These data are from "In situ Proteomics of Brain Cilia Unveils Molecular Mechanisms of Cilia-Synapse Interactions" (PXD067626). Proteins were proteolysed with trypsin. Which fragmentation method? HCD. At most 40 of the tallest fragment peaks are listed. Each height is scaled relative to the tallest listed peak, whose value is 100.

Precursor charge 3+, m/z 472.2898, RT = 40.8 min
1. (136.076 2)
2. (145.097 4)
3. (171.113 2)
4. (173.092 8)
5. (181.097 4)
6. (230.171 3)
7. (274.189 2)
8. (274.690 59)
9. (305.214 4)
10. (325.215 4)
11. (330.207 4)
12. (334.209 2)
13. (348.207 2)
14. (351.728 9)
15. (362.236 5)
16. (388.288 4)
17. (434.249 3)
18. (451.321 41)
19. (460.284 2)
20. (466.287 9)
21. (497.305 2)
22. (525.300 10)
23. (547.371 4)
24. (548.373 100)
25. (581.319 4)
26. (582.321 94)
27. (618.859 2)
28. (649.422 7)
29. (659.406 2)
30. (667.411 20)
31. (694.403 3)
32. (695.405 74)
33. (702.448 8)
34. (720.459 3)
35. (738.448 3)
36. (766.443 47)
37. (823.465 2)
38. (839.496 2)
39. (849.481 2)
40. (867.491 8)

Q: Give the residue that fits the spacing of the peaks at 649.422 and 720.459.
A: A residue mass of 71.037, that of alanine (A), matches the observed gap of 71.037.

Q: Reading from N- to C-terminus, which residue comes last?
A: K (lysine).

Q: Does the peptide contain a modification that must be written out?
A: Affirmative: a TMTpro tag on the N-terminus and a TMTpro tag on K8.

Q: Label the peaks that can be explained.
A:
mz,ion
136.076,imm Y
145.097,AT-CO internal
171.113,GI internal
173.092,AT internal
274.690,y(2)(2+)
305.214,tag ion
325.215,y(3)(2+)
351.728,y(4)-H2O(2+)
362.236,b(1)
451.321,y(1)
466.287,precursor-H2O(3+)
497.305,a(2)
525.300,b(2)
548.373,y(2)
582.321,b(3)
649.422,y(3)
667.411,a(4)
695.405,b(4)
702.448,y(4)-H2O
720.459,y(4)
738.448,a(5)
766.443,b(5)
839.496,a(6)
849.481,b(6)-H2O
867.491,b(6)

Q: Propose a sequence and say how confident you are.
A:
- (tmtpro)-GYGIATPK(tmtpro) [very high]

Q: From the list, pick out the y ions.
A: y1, y2, y3 and y4.

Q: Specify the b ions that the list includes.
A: b1, b2, b3, b4, b5 and b6.